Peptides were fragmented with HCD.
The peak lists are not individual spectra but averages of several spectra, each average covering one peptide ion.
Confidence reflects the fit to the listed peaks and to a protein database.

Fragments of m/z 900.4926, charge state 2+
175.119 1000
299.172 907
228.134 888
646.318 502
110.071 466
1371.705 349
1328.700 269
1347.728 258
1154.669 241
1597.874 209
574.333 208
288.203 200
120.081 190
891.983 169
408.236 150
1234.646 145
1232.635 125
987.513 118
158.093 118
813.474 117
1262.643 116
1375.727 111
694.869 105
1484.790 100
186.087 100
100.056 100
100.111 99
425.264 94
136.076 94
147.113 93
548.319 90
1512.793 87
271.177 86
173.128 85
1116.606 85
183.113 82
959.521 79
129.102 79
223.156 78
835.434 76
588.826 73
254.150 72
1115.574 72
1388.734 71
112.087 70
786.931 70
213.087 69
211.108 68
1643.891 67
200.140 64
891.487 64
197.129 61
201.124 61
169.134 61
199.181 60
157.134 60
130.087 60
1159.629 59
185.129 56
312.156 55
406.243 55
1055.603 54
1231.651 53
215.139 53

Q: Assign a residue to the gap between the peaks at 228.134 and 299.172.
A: The gap equals 71.038 and corresponds to alanine (A), which has a residue mass of 71.037.

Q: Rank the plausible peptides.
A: LNALPDVLEQFIHLR with a sodium ion in place of a proton (+21.982 Da) (unlocalised) (0.99)

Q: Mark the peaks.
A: 110.071 Imm-H; 112.087 Imm-R-NH3; 120.081 Imm-F; 157.134 int(AL-CO); 158.093 y1-NH3; 175.119 y1; 185.129 int(AL); 186.087 int(NA); 200.140 a2; 211.108 b2-NH3; 228.134 b2; 271.177 a3; 288.203 y2; 299.172 b3; 408.236 y3-NH3; 425.264 y3; 646.318 b6; 694.869 y11++; 786.931 y13++; 813.474 y6; 835.434 y14-NH3++; 891.487 prec-H2O++; 891.983 prec-NH3++; 959.521 a9; 987.513 b9; 1055.603 y8; 1115.574 b10; 1154.669 y9; 1234.646 a11; 1262.643 b11; 1347.728 a12; 1371.705 y11-NH3; 1375.727 b12; 1388.734 y11; 1484.790 y12-NH3; 1512.793 b13